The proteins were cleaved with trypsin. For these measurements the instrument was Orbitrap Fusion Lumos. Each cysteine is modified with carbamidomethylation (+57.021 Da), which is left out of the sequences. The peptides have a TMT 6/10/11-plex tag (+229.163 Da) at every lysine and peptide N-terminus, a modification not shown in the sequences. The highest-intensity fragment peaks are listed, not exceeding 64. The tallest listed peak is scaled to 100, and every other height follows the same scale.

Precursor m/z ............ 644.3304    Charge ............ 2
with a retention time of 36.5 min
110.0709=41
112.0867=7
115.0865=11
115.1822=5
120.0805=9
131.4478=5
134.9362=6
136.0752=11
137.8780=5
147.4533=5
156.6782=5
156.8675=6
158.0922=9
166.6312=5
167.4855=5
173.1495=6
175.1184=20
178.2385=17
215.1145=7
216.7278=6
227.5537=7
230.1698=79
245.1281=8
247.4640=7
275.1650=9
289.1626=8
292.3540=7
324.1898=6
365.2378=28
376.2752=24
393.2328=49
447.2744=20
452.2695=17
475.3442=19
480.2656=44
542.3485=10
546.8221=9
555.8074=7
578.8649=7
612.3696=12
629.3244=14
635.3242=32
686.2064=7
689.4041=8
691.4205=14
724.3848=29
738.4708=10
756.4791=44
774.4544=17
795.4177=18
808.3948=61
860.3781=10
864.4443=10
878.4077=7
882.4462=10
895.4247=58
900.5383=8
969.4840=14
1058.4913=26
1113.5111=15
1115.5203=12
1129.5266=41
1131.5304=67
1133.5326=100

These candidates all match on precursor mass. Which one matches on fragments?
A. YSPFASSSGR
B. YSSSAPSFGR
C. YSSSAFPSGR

A
Totals of matched b and y ions: 9 for A, 5 for B and 6 for C.

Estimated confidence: confident
Interpreted peaks:
intact tag 230.1698
y8 808.3948
y9 895.4247
b1 393.2328
b2 480.2656
precursor-H2O++ 635.3242
b4 724.3848
a1 365.2378
y1 175.1184
b5 795.4177
a2 452.2695
b7 969.4840
imm. Y 136.0752
b6 882.4462
b6-H2O 864.4443
imm. F 120.0805
y1-NH3 158.0922
y2-NH3 215.1145
imm. R-NH3 112.0867